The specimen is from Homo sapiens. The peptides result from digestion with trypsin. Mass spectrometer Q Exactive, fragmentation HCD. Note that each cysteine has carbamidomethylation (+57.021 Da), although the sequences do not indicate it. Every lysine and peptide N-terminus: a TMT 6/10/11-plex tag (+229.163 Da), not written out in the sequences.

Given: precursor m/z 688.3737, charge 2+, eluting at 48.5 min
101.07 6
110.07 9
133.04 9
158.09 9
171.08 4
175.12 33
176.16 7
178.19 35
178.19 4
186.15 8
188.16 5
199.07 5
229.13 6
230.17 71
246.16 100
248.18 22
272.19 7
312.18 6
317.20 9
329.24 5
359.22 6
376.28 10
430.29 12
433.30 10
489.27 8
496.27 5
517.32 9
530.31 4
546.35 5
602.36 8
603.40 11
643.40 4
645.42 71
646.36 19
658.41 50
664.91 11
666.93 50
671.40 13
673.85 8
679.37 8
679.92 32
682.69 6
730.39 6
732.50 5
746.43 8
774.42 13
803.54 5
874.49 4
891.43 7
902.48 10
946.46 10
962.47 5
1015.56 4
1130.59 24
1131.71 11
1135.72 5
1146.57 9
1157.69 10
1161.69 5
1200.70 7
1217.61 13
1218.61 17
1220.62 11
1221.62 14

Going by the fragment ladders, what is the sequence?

Charge 2+ and m/z 688.3737 put the neutral mass of the precursor at 1374.733 Da.

With water plus a proton (19.018) as the starting point, the y ladder from the C-terminus reads:
y1 175.12: +156.10 = R
y2 246.16: +71.04 = A
y ion 730.39: +484.23 = a stretch of undetermined residues
y ion 946.46: +216.07 = a gap that fits D + T, or E + S (order open)
Between the last y ion and the whole peptide (MH+): 429.28 = a gap that fits L/I + S, or T + V, after taking off the terminal +229.16 (order open)

The b-ion series, read from the N-terminus, with a start of 1.007 (one proton):
b1 317.20: +316.19 = S with the terminal +229.16
b2 430.29: +113.09 = L/I
b3 517.32: +87.03 = S
b4 646.36: +129.04 = E
b5 774.42: +128.06 = Q
b6 902.48: +128.06 = Q
b7 1015.56: +113.08 = L/I
b8 1130.59: +115.03 = D
From the last b ion to the whole peptide (MH+ - H2O): 227.14 = a gap that fits A + R, or L/I + N, or Q + V (order open)

The matched peptide is SLSEQQLDAR, calculated mass 1374.731 Da. The steps do not tell L from I, so the letters chosen there are not shown by the ladders.

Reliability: 0.99
Annotation: immonium Q 101.07, y1-NH3 158.09, y1 175.12, y2-NH3 229.13, tag ion 230.17, y2 246.16, b1 317.20, b2 430.29, b3 517.32, b4 646.36, precursor-H2O^2+ 679.37, y6 730.39, a5 746.43, b5 774.42, a6 874.49, b6 902.48, y8 946.46, b7 1015.56, b8 1130.59